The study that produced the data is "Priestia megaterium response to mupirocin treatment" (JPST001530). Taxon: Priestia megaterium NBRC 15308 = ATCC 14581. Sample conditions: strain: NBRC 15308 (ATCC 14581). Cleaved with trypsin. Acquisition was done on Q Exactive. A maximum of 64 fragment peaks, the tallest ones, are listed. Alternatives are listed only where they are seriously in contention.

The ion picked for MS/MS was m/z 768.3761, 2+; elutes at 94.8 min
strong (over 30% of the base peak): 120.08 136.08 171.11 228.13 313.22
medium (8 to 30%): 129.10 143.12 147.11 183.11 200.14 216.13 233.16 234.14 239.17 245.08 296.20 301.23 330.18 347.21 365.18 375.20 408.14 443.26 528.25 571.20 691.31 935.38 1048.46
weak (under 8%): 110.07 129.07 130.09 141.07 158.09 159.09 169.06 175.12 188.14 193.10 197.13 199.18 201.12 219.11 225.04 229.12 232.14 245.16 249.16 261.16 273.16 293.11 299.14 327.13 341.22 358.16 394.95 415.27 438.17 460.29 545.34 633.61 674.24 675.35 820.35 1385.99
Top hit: IGGLFIDEYYMSK
Confidence: confident, 99%
Modifications: none | Bond coverage: 11 of 12 | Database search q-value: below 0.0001 | Taxon: Priestia megaterium
What each peak is: y1 at 147.11, y2 at 234.14, y3 at 365.18, y4 at 528.25, y5 at 691.31, y6 at 820.35, y7 at 935.38, y8 at 1048.46, b2 at 171.11, b3 at 228.13, b4 at 341.22, y1-18 at 129.10, y1-17 at 130.09, y2-18 at 216.13, a2 at 143.12, a3 at 200.14, a4 at 313.22, internal ID-28 at 201.12, internal ID at 229.12, internal LF-28 at 233.16, internal DE at 245.08, internal LF at 261.16, internal EY at 293.11, internal YY-28 at 299.14, internal YY at 327.13, internal IDE at 358.16, internal GGLF at 375.20, internal DEY at 408.14, internal DEYY at 571.20, immonium F at 120.08, immonium Y at 136.08